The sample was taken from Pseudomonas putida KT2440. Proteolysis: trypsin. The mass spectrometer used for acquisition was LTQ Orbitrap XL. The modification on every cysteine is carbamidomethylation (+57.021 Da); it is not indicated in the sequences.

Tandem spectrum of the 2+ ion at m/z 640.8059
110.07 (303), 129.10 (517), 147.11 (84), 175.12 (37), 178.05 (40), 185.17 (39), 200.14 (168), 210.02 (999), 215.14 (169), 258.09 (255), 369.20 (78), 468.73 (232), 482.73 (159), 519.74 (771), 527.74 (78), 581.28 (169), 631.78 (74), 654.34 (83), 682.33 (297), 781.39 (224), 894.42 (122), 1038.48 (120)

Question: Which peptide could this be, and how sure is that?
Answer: ELPCVTPDGHR
Certainty: confident, 99%

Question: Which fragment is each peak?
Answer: 110.07 [immonium H] | 175.12 [y1] | 215.14 [a2] | 258.09 [int(PC)] | 369.20 [y3] | 519.74 [y9(2+)] | 581.28 [y5] | 682.33 [y6] | 781.39 [y7] | 1038.48 [y9]

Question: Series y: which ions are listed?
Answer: y1, y3, y5, y6, y7 and y9.

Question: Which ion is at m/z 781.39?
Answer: m/z: 781.39 | Ion: y7 | Description: the last 7 residues (VTPDGHR), charge 1+

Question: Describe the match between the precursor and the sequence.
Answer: The m/z calculates to 640.8062, so the error is -0.5 ppm.